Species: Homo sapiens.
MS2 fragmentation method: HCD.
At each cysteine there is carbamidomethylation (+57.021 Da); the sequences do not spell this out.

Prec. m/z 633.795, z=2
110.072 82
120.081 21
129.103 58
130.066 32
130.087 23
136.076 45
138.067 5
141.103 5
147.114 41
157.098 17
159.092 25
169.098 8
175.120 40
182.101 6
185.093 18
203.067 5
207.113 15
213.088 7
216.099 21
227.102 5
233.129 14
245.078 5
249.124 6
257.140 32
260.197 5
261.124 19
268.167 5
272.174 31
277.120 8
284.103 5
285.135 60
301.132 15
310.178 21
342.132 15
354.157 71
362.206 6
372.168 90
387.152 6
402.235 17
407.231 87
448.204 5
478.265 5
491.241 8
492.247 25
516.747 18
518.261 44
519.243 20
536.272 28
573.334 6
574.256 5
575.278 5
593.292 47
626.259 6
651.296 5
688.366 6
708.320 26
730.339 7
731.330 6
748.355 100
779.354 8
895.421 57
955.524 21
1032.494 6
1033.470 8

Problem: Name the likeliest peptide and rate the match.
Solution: AYHFPDEPYK
Posterior probability: 99%
Not ruled out: none close

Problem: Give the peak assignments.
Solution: imm. H = 110.072, imm. F = 120.081, y1-H2O = 129.103, y1-NH3 = 130.087, imm. Y = 136.076, y1 = 147.114, int. PD-CO = 185.093, a2 = 207.113, int. PD = 213.088, int. EP = 227.102, int. PY-CO = 233.129, int. DE = 245.078, int. HF-CO = 257.140, int. PY = 261.124, int. HF = 285.135, int. YH = 301.132, y2 = 310.178, int. PDE = 342.132, b3-H2O = 354.157, b3 = 372.168, y3 = 407.231, int. YHF = 448.204, a4 = 491.241, y8(2+) = 516.747, y4-H2O = 518.261, b4 = 519.243, y4 = 536.272, y5 = 651.296, y6-H2O = 730.339, y6-NH3 = 731.330, y6 = 748.355, y7 = 895.421, y8 = 1032.494